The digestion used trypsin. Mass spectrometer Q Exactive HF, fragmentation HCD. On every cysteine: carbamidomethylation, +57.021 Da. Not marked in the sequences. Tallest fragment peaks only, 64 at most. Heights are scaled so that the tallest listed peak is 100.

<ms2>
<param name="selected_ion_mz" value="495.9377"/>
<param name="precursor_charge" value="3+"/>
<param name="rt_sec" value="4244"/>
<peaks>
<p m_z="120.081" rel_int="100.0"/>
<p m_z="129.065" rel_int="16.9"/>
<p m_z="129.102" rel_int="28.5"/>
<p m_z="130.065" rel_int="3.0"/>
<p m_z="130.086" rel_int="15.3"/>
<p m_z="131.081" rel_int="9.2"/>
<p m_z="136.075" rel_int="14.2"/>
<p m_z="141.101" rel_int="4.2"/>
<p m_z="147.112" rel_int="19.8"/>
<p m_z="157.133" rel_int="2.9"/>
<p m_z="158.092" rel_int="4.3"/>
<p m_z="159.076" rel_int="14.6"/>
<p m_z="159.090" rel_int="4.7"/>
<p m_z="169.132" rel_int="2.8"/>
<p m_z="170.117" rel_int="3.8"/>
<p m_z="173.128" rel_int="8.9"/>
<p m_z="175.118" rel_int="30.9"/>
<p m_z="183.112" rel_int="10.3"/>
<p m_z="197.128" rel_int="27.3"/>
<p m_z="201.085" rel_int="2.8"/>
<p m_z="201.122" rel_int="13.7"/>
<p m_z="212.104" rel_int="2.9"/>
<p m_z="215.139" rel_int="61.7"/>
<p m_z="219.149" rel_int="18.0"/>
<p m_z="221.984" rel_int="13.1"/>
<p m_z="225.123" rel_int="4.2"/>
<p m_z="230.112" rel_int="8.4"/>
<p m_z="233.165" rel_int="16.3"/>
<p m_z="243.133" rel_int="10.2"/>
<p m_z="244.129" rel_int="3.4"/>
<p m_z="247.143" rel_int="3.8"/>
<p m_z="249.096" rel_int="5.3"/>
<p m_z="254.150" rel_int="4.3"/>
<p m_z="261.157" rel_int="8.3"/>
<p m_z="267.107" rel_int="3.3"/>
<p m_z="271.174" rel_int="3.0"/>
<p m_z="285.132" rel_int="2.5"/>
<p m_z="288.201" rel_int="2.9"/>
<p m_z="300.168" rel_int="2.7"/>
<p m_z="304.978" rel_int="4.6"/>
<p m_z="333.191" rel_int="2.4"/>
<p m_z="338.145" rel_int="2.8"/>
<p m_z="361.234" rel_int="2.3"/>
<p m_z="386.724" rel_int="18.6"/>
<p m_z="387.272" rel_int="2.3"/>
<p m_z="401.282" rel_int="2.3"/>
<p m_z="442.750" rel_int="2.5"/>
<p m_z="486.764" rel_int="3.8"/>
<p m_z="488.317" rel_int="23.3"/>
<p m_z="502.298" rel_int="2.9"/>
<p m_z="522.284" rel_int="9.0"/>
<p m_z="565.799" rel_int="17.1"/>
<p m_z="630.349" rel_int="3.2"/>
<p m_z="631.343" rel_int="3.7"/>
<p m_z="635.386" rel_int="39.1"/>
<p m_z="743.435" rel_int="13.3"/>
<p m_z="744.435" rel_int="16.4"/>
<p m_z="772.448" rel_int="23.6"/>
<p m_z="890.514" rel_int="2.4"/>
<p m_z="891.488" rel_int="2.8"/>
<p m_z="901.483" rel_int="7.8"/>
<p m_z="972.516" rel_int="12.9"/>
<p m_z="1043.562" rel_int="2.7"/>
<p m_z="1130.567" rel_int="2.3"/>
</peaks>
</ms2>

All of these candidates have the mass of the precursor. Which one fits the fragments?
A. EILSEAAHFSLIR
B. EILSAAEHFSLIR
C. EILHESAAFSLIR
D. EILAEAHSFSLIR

The answer is B. Matched b and y ions stand at 11 for A, 14 for B, 8 for C and 7 for D.

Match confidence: almost certain
Peak identities: {"y1": 175.12, "y2": 288.20, "y3": 401.28, "y4": 488.32, "y5": 635.39, "y6": 772.45, "y6(2+)": 386.72, "y7": 901.48, "y8": 972.52, "y8(2+)": 486.76, "y9": 1043.56, "y9(2+)": 522.28, "y10(2+)": 565.80, "b2": 243.13, "y1-NH3": 158.09, "y2-NH3": 271.17, "b2-H2O": 225.12, "a2": 215.14, "internal-SA-CO": 131.08, "internal-SA": 159.08, "internal-LS-CO": 173.13, "internal-LS-H2O": 183.11, "internal-AE": 201.09, "internal-LS": 201.12, "internal-SAA-H2O": 212.10, "internal-SAA": 230.11, "internal-EH-H2O": 249.10, "internal-EH": 267.11, "internal-HF": 285.13, "internal-AEH": 338.15, "Imm-F": 120.08}